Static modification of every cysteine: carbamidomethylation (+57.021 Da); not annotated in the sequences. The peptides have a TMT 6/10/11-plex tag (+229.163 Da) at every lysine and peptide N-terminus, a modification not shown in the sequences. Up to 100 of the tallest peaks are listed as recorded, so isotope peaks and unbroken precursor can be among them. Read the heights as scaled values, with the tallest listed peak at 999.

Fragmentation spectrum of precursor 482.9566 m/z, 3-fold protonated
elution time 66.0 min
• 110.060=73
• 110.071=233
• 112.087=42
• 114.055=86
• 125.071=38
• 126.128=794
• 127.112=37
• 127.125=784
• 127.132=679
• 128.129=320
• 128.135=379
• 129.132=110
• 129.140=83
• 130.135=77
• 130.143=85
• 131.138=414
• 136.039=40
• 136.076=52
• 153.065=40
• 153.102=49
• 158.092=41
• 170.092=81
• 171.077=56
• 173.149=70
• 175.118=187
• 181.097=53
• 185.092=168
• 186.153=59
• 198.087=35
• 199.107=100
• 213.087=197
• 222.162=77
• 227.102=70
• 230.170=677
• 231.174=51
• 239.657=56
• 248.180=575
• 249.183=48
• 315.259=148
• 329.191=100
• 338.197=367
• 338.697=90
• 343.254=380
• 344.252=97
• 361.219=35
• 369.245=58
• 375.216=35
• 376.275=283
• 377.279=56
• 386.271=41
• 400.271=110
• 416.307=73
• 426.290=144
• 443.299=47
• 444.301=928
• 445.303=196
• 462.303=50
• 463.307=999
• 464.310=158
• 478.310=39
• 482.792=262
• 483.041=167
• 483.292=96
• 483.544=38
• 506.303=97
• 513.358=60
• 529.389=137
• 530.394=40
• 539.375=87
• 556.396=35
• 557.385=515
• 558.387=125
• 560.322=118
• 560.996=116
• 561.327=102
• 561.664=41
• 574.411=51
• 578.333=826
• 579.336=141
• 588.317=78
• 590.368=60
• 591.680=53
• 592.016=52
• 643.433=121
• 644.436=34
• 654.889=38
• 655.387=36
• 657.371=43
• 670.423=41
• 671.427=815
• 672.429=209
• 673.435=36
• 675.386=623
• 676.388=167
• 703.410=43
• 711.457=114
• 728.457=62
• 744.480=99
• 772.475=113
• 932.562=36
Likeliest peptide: LTINTPDSK
Confidence: 0.99
Other contenders: none
Modified residues: only the fixed ones | Calculated monoisotopic mass: 1445.8495 Da | Matched intensity: 76% | Order taken from the database: none
What each peak is:
reporter ion	126.128
reporter ion	127.125
reporter ion	127.132
reporter ion	128.129
reporter ion	128.135
reporter ion	129.132
reporter ion	129.140
reporter ion	130.135
reporter ion	130.143
reporter ion	131.138
int(TP-H2O)	181.097
int(PD-CO)	185.092
int(TP)	199.107
int(PD)	213.087
tag ion	230.170
tag ion M+1	231.174
a1+	315.259
y4-H2O++	329.191
y4++	338.197
y4++ M+1	338.697
b1+	343.254
y1+	376.275
y1+ M+1	377.279
a2+	416.307
b2-H2O+	426.290
b2+	444.301
b2+ M+1	445.303
y2+	463.307
y2+ M+1	464.310
a3+	529.389
a3+ M+1	530.394
b3-H2O+	539.375
b3+	557.385
b3+ M+1	558.387
y3-H2O+	560.322
y3+	578.333
y3+ M+1	579.336
a4+	643.433
a4+ M+1	644.436
y4-H2O+	657.371
b4+	671.427
b4+ M+1	672.429
b4+ M+2	673.435
y4+	675.386
y4+ M+1	676.388
a5+	744.480
b5+	772.475

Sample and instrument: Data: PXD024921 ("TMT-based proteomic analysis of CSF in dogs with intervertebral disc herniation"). The sample under study is from Canis lupus familiaris. Sample conditions: material: cerebrospinal fluid; multiplexed groups: intervertebral disc herniation and healthy control, with pooled internal standard. Proteolysis: trypsin. The instrument was Q Exactive Plus.